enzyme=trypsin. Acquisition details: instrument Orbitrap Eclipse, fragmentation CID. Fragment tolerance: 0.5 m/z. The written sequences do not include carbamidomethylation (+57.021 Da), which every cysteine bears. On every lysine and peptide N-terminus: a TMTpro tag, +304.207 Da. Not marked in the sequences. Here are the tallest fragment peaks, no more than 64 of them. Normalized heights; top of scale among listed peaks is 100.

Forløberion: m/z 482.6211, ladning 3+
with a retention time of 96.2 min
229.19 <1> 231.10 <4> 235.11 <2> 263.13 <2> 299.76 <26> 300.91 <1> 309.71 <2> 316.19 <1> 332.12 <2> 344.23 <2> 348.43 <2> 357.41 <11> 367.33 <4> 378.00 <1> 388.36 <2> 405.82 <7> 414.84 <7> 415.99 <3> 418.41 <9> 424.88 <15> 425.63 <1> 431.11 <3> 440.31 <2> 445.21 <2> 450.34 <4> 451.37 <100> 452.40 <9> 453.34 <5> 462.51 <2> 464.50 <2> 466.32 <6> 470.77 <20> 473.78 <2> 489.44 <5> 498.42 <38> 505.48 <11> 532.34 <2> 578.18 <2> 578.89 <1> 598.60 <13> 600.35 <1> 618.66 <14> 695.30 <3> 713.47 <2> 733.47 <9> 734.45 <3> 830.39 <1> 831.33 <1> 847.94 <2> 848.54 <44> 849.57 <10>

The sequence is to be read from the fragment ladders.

Precursor neutral mass is 1444.841 Da (m/z 482.6211, charge state 3+).

Series: b; read from: N-terminus; start: a proton (1.007):
b1 418.41: +417.40 = L/I with the terminal +304.21
b2 505.48: +87.07 = S
b3 618.66: +113.18 = L/I
b4 733.47: +114.81 = D
b5 848.54: +115.07 = D
Remainder from the last b ion to MH+ minus water: 579.30 = a gap consistent with F + K(+304.21), or K(+304.21) + M(+15.99)

Combined: LSLDD<579.30>. These steps give only the mass of each gap. Mass does not tell L from I, so L stands for either.

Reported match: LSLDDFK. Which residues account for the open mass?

The gap of 579.30 is FK(+304.21), calculated 579.371.
Peptide mass: 1444.842 Da (calculated).

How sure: almost certain
Fragment ions:
y2²⁺ 299.76
y3²⁺ 357.41
b4²⁺ 367.33
y4-H2O²⁺ 405.82
y4²⁺ 414.84
b1 418.41
b5²⁺ 424.88
y1 451.37
y1 M+1 452.40
y5-H2O²⁺ 462.51
b6-H2O²⁺ 489.44
b6²⁺ 498.42
b2 505.48
y2 598.60
b3 618.66
b4 733.47
b4 M+1 734.45
b5 848.54
b5 M+1 849.57